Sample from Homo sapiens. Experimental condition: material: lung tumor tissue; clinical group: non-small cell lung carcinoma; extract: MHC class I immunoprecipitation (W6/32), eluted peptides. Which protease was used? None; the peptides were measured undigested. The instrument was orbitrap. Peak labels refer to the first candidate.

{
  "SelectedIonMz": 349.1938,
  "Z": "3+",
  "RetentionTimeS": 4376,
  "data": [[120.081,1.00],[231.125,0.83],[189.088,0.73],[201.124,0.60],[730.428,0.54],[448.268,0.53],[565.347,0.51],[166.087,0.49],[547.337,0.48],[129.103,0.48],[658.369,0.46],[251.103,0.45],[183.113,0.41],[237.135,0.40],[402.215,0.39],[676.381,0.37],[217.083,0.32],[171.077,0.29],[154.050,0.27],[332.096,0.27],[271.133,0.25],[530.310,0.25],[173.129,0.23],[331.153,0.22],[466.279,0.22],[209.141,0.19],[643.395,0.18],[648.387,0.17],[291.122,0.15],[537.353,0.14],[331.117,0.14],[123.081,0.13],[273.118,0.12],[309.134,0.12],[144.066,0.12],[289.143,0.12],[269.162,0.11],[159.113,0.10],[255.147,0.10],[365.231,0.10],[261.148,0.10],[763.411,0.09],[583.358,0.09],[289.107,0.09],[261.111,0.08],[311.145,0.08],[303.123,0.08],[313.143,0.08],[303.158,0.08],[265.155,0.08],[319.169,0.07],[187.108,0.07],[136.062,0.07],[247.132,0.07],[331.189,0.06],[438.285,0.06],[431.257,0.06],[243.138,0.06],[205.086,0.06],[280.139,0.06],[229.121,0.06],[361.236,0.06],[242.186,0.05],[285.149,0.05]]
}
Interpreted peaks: y1 = 166.087, y2 = 265.155, y3 = 402.215, y4 = 530.310, y5 = 643.395, y6 = 730.428, b2 = 217.083, b7-H2O = 763.411, a2 = 189.088, int(KHV) = 365.231, int(SLKH) = 466.279, immonium F = 120.081
Interpretation: SEVSLKHVF (confidence 0.99)
Mass error: -0.8 ppm
Matched intensity: 30%
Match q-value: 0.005
Source protein: Dedicator of cytokinesis protein 11 (DOCK11, Q5JSL3)
Location: 1449-1457
Taxon: Homo sapiens
Order not shown by the fragments: S1-E2